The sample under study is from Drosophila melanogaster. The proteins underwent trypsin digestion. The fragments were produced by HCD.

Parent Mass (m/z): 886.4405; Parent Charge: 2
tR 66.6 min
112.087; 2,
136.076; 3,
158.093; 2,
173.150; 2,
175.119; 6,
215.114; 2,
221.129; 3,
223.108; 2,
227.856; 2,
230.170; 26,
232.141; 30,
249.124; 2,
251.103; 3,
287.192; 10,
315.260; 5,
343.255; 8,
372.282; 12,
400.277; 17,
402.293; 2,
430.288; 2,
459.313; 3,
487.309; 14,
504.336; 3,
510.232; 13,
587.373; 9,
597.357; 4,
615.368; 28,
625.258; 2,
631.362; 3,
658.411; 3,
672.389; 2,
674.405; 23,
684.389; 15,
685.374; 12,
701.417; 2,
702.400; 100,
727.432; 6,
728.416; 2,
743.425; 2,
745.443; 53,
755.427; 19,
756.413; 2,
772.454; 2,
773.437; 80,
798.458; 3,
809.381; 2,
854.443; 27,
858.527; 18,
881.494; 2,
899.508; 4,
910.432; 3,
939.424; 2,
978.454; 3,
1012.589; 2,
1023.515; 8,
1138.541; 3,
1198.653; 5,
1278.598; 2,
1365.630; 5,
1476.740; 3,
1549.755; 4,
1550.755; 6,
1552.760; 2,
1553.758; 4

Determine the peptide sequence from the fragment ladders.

Precursor at m/z 886.4405 and 2+, hence neutral mass 1770.866 Da.

y series, read from the C-terminus, starting from water plus a proton (19.018):
y1 175.119: +156.101 = R
y2 232.141: +57.022 = G
y4 510.232: +278.091 = possibly D + Y, or F + M, or M + M(+15.99) (order not shown)
y5 625.258: +115.026 = D
y7 809.381: +184.123 = possibly A + L/I (order not shown)
y8 910.432: +101.051 = T
y9 1023.515: +113.083 = L/I
y10 1138.541: +115.026 = D
MH+ exceeds the last y ion by 633.33, corresponding to a gap, left open

b series, reading in from the N-terminus, initial value a proton (1.007):
b1 343.255: +342.248 = L/I with the terminal +229.16
b2 430.288: +87.033 = S
b3 487.309: +57.021 = G

From b 487.309, y 1138.541 and the neutral mass: 147.03 = M(+15.99)

That gives [TMT6plex]-LSGM[Oxidation]DLT{184.123}D{278.091}GR; these steps do not settle the rest. Each L may be isoleucine.

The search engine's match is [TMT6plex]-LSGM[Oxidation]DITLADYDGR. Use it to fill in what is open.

184.123 Da is LA, whose residues add up to 184.121.
278.091 Da is YD, whose residues add up to 278.090.
Total: 1770.866 Da calculated, 1770.866 Da from the precursor.

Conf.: 99%
Matched peaks:
y1 +R 175.119
y2 +G 232.141
y4 +YD 510.232
y5 +D 625.258
y7 +LA 809.381
y8 +T 910.432
y9 +I 1023.515
y10 +D 1138.541
b1 +[TMT6plex]-L 343.255
b2 +S 430.288
b3 +G 487.309
y1-NH3 158.093
y2-NH3 215.114
y12-CH4SO 1278.598
y13-CH4SO 1365.630
b5-CH4SO 685.374
b6-CH4SO 798.458
b7-CH4SO 899.508
b8-CH4SO 1012.589
b10-CH4SO 1198.653
b12-CH4SO 1476.740
a1 315.260
a2 402.293
a3 459.313
precursor-CH4SO++ 854.443
imm R-NH3 112.087
imm Y 136.076
whole tag 230.170